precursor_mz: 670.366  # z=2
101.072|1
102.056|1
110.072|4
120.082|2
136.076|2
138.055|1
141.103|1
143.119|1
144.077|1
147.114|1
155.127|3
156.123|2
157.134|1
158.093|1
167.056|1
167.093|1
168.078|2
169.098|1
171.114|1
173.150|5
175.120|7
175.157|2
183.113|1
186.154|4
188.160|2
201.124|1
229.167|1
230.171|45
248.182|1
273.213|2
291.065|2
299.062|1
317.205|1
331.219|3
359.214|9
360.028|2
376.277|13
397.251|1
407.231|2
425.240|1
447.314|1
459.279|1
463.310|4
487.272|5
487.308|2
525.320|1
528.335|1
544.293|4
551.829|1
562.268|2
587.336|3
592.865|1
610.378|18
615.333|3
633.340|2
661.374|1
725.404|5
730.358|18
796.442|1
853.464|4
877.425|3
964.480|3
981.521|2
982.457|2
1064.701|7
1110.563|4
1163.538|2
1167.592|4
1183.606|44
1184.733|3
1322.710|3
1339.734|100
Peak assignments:
y(1) +K[+229.1629]	376.277
y(2) +S	463.310
y(3) +F	610.378
y(4) +D	725.404
y(5) +A	796.442
y(6) +G	853.464
y(7) +Q	981.521
b(1) +[+229.1629]-E	359.214
b(2) +Q	487.272
b(3) +G	544.293
b(4) +A	615.333
b(5) +D	730.358
b(6) +F	877.425
a(1)	331.219
a(2)	459.279
a(4)	587.336
parent	1339.734
imm(Q)	101.072
imm(E)	102.056
imm(F)	120.082
tag ion	230.171
Candidates:
1. [+229.1629]-EQGADFSK[+229.1629] (99%)
Modifications: a TMT 6/10/11-plex tag on the N-terminus and a TMT 6/10/11-plex tag on K8 | Elemental formula: C53[13C]8H96N12[15N]2O19 | Cleavages seen: 7 of 7 | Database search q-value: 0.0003 | Measured neutral mass: 1338.717 Da | Order taken from the database: none

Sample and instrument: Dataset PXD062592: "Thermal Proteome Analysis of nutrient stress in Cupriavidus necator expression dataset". This sample is of Cupriavidus necator H16 origin. Experimental condition: strain: H16; material: cells. Proteins were subjected to digestion with trypsin. The mass spectrometer used for acquisition was Q Exactive. Processing: isotope clusters collapsed and converted to charge 1; other peaks left as measured.